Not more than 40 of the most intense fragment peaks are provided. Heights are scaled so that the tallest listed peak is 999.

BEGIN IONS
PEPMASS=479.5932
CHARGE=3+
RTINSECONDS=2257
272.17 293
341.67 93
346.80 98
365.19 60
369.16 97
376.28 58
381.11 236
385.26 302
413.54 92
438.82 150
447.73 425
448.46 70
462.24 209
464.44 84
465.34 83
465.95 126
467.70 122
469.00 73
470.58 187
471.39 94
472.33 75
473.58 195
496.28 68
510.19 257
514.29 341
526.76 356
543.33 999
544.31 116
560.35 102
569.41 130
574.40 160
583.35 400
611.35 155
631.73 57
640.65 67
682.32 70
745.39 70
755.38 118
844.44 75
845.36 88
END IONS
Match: (tmt)-LEAPDAD(-h2o)ELPR 0.85
Formula: C60[13C]4H102N15[15N]O21
Bonds covered: 8 of 10
Source protein: Aconitate hydratase, mitochondrial (Aco2, Q99KI0)
Location: 524-534
Species: Mus musculus
What each peak is:
272.17 → y2
385.26 → y3
514.29 → y4
611.35 → y5
682.32 → y6
341.67 → y6(2+)
447.73 → y8(2+)
472.33 → b2
543.33 → b3
755.38 → b5
462.24 → b7(2+)
526.76 → b8(2+)
583.35 → b9(2+)
631.73 → b10(2+)
496.28 → y4-H2O
438.82 → y8-H2O(2+)
369.16 → b5-H2O(2+)
574.40 → b9-H2O(2+)
473.58 → p-H2O(3+)
544.31 → b3 isotope

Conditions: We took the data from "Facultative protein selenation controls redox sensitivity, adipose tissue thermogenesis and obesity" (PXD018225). This sample is of Mus musculus origin. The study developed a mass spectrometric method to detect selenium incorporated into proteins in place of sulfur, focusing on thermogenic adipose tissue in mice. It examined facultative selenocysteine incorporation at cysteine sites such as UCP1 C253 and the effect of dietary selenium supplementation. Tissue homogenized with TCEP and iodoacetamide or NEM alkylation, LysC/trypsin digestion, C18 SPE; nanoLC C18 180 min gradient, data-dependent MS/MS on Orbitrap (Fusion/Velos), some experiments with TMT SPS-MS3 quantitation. Digestion protease: trypsin. The instrument in this experiment was LTQ Orbitrap Velos; ions were fragmented by CID. Fragments were measured at unit resolution, so match them within 0.5 m/z.